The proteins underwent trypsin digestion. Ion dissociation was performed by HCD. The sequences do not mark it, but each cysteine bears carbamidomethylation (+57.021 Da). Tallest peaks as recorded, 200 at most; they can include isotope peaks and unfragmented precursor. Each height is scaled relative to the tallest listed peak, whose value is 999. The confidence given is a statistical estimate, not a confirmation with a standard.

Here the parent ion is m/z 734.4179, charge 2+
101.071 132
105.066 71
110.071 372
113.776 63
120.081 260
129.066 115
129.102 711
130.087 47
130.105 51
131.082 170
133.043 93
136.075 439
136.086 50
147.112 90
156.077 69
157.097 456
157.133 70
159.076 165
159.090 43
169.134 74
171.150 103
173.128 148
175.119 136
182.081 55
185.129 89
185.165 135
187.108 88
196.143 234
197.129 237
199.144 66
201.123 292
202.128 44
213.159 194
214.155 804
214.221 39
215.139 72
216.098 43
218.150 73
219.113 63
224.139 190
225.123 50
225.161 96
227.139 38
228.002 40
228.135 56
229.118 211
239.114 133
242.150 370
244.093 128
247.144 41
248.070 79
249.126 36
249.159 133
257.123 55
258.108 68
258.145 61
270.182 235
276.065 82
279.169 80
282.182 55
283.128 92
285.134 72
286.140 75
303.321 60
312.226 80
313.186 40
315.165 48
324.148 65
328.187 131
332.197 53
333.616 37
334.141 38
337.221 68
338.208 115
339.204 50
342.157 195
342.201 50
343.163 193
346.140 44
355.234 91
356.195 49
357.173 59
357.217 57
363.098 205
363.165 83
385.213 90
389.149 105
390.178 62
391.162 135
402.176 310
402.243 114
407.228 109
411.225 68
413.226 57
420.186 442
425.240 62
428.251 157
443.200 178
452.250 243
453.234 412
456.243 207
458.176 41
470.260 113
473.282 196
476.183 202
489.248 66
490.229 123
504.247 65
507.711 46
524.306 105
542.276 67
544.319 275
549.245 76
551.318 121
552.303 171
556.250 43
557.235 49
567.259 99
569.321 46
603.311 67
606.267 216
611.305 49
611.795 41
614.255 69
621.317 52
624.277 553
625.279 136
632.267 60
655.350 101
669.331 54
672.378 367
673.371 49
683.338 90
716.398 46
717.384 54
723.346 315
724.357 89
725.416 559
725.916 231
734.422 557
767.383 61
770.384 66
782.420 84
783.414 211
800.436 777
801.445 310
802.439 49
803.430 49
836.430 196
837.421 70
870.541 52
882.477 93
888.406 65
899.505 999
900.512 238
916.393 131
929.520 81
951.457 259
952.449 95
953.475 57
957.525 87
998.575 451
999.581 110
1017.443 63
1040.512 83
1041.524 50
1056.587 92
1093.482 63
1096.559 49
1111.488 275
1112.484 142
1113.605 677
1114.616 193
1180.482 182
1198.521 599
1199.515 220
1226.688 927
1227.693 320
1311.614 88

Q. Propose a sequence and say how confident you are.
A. QILDVVQQAANLR (very strong)

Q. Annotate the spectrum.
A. 175.12 y1, 402.24 y3, 473.28 y4, 544.32 y5, 672.38 y6, 800.44 y7, 899.51 y8, 998.58 y9, 1113.61 y10, 1226.69 y11, 242.15 b2, 355.23 b3, 470.26 b4, 655.35 y6-NH3, 783.41 y7-NH3, 882.48 y8-NH3, 224.14 b2-H2O, 225.12 b2-NH3, 337.22 b3-H2O, 338.21 b3-NH3, 452.25 b4-H2O, 453.23 b4-NH3, 551.32 b5-H2O, 552.30 b5-NH3, 101.07 a1, 214.16 a2, 725.42 parent-H2O^2, 734.42 parent^2, 171.15 int(VV-CO), 199.14 int(VV), 201.12 int(LD-CO), 228.14 int(VQ), 229.12 int(LD), 257.12 int(QQ), 328.19 int(LDV), 342.20 int(ILD), 356.20 int(VQQ), 202.13 int(LD-CO) isotope, 725.92 parent-H2O^2 isotope, 801.45 y7 isotope, 900.51 y8 isotope, 999.58 y9 isotope, 1114.62 y10 isotope, 1227.69 y11 isotope

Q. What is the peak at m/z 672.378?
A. Identity of m/z 672.378: y6 - the last 6 residues (QAANLR), charge 1+.